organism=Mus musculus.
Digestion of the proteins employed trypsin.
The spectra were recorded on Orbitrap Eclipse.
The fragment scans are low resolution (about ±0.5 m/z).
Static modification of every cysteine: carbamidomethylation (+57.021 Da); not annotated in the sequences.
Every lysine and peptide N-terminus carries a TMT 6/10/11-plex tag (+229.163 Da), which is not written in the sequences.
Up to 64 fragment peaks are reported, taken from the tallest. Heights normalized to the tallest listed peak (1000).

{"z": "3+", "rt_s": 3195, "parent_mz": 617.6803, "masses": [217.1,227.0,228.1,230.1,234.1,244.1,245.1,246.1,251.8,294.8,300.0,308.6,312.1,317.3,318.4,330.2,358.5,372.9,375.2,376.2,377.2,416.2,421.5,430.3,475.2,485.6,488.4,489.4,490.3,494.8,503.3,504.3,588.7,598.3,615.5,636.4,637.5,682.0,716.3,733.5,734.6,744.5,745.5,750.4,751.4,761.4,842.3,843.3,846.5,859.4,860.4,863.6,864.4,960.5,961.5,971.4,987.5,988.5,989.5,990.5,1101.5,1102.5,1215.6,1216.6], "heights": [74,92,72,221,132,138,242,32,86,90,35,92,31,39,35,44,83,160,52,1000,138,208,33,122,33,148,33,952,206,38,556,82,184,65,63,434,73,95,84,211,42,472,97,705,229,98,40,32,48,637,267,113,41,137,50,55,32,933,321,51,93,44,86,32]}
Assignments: 372.9 [b5++] | 376.2 [y1] | 377.2 [y1 iso1] | 416.2 [b2] | 430.3 [b6++] | 475.2 [a3] | 489.4 [y2] | 490.3 [y2 iso1] | 494.8 [b7++] | 503.3 [b3] | 504.3 [b3 iso1] | 598.3 [b4-H2O] | 636.4 [y3] | 637.5 [y3 iso1] | 682.0 [b10++] | 733.5 [y4-NH3] | 734.6 [y4-NH3 iso1] | 744.5 [b5] | 745.5 [b5 iso1] | 750.4 [y4] | 751.4 [y4 iso1] | 846.5 [y5-NH3] | 859.4 [b6] | 860.4 [b6 iso1] | 863.6 [y5] | 864.4 [y5 iso1] | 971.4 [b7-NH3] | 988.5 [b7] | 989.5 [b7 iso1] | 1101.5 [b8] | 1102.5 [b8 iso1] | 1215.6 [b9] | 1216.6 [b9 iso1]
Top candidate: ADSLQDEINFLK - confident
Mods: only the fixed ones
Molecular formula: C77[13C]8H137N17[15N]2O26
Precursor mass error: -0.0 ppm
Matched intensity: 77%
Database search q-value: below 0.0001
Protein match: Keratin, type II cytoskeletal 7 (Krt7, Q9DCV7)
Protein's organism: Mus musculus
Measured neutral mass: 1850.019 Da
Order not fixed by the main ion series: A1-D2, L4-Q5